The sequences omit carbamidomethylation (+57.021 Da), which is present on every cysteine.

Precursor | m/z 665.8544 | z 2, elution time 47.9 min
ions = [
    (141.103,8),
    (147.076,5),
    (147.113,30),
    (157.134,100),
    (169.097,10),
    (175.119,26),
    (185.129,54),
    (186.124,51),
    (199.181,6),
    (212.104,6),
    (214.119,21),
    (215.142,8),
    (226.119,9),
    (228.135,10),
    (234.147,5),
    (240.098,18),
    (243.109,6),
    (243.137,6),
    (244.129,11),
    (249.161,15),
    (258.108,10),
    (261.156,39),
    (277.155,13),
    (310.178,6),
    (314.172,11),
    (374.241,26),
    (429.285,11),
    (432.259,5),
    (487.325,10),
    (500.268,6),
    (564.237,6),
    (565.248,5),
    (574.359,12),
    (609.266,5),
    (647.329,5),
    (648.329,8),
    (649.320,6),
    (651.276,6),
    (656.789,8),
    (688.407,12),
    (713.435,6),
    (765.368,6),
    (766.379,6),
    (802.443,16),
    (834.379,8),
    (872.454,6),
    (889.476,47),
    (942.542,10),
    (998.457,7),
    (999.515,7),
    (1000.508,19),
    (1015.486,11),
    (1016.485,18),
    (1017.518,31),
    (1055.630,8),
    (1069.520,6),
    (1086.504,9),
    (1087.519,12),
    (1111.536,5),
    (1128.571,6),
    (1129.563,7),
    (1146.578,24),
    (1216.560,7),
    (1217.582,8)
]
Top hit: ALEQSNNSLLNK (prob. 99%)
Modifications: none | Intensity explained: 52% | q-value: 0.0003 | Measured neutral mass: 1329.694 Da
Peak labels:
147.11,y1
261.16,y2
374.24,y3
487.33,y4
574.36,y5
688.41,y6
802.44,y7
889.48,y8
1146.58,y10
185.13,b2
314.17,b3
244.13,y2-NH3
872.45,y8-NH3
1000.51,y9-NH3
500.27,y9-H2O++
1128.57,y10-H2O
157.13,a2
228.14,int(LN)
240.10,int(EQ-H2O)
258.11,int(EQ)

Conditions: This one is from Bombyx mori. Recorded for this sample: material: whole animal; time: pupa, day 3 post-pupation; stage: pupa. Digested with trypsin. Instrument and fragmentation method: Orbitrap Exploris 480, HCD.